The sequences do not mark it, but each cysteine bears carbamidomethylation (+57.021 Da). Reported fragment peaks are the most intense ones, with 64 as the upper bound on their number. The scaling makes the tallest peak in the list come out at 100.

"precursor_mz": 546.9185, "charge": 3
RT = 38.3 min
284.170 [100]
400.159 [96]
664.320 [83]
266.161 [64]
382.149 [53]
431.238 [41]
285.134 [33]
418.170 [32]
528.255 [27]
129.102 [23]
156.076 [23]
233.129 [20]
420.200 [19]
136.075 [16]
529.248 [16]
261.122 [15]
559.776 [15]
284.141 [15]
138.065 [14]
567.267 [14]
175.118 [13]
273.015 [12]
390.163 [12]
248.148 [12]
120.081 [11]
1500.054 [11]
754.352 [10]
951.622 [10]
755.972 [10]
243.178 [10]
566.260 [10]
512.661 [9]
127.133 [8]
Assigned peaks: 175.118 y1 +R, 420.200 y4 +GGM, 567.267 y5 +F, 284.141 y5^2+, 664.320 y6 +P, 559.776 y10^2+, 754.352 y13^2+ +PYE, 390.163 int. PYE, 120.081 immonium F, 136.075 immonium Y
Candidates, best first: {"MPYEPNKDPFGGMR": "probable, 90%"}
Chemical formula: C72H107N19O21S2; Theoretical neutral mass: 1637.7330 Da; Precursor error: +0.4 ppm; Matched intensity: 24%; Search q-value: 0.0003; Residues whose order the peaks leave open: P2-E4, P5-D8, G11-M13

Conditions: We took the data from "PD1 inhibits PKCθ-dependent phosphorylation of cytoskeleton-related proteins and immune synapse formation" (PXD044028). Sample organism: Homo sapiens. The study asks which intracellular pathways PD1 engagement targets in primary human T cells, using phosphoproteomics and PKCθ co-immunoprecipitation. These runs are PKCθ immunoprecipitates from CD4 T cells triggered with TCR-stimulatory beads carrying PDL1 (PD1 triggering) or a control protein (TACI). The sample: material: primary CD4 T cells; extract: anti-PKCθ immunoprecipitation. Proteins were digested with trypsin.